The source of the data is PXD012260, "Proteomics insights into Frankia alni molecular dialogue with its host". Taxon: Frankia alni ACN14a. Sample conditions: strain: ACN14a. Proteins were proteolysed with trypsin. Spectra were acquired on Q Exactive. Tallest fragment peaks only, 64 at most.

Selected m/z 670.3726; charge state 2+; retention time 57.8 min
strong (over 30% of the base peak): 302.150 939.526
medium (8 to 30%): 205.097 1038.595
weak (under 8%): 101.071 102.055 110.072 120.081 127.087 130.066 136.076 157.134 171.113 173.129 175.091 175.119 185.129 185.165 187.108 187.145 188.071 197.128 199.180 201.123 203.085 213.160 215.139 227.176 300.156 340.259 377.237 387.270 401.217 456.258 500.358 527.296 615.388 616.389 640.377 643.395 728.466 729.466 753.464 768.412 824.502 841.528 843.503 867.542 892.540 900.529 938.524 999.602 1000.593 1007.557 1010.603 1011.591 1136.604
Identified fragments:
mz,ion
205.097,y1 +W
302.150,y2 +P
401.217,y3 +V
456.258,b4
527.296,b5 +A
640.377,b6 +L
753.464,b7 +L
377.237,b7++
824.502,b8 +A
939.526,b9 +D
1038.595,b10 +V
1010.603,a10
157.134,internal AL-CO
185.129,internal AL
197.128,internal VP
199.180,internal LL-CO
227.176,internal LL
300.156,internal VEA
102.055,E immonium
First choice: ARVEALLADVPW (99%)
Modified residues: none
Molecular formula: C62H98N16O17
Precursor mass error: +0.8 ppm
Bond coverage: 8 of 11
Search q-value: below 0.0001
From protein: Short chain dehydrogenase (FRAAL3052, Q0RLA9)
Order taken from the database: A1-E4
Probably mixed in: AMEDYIDILVR (2+), giving y1 175.119, b2 203.085, y3 387.270, y4 500.358, y5 615.388, y6 728.466